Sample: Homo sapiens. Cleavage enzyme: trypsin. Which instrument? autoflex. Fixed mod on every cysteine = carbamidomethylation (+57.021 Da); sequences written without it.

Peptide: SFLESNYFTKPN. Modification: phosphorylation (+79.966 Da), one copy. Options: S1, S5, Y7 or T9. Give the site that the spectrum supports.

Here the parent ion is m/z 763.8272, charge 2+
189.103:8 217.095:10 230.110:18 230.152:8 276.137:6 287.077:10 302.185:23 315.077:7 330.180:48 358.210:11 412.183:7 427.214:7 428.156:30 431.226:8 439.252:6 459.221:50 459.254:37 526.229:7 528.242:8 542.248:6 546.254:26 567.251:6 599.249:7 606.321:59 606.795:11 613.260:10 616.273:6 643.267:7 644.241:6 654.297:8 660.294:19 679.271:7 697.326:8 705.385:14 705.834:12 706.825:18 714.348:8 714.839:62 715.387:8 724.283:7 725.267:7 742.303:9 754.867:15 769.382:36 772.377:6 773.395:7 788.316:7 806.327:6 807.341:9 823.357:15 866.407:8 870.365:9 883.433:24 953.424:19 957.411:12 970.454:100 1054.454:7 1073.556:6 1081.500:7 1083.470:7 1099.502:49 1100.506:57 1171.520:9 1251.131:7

The answer is S1, corresponding to S(+79.97)FLESNYFTKPN. Checked against b3 at 428.156, y8 at 970.454 and y9 at 1099.502: S1 fits, no fit for S5. A modification at S1 accounts for y6 at 769.382, y8 at 970.454 and y9 at 1099.502, whereas one at Y7 does not. Modification at S1 explains y5 at 606.321, y8 at 970.454 and y9 at 1099.502; modification at T9 does not.

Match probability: 99%
Ions assigned: 217.095 is b2-H3PO4, 230.110 is y2, 287.077 is a2, 315.077 is b2, 330.180 is b3-H3PO4, 358.210 is y3, 412.183 is int(YFT), 428.156 is b3, 459.221 is b4-H3PO4, 459.254 is y4, 526.229 is int(NYFT), 546.254 is b5-H3PO4, 606.321 is y5, 606.795 is y10 2+, 644.241 is b5, 660.294 is b6-H3PO4, 714.839 is parent-H3PO4 2+, 769.382 is y6, 823.357 is b7-H3PO4, 866.407 is y7-NH3, 883.433 is y7, 953.424 is y8-NH3, 970.454 is y8, 1081.500 is y9-H2O, 1099.502 is y9, 1100.506 is y9 isotope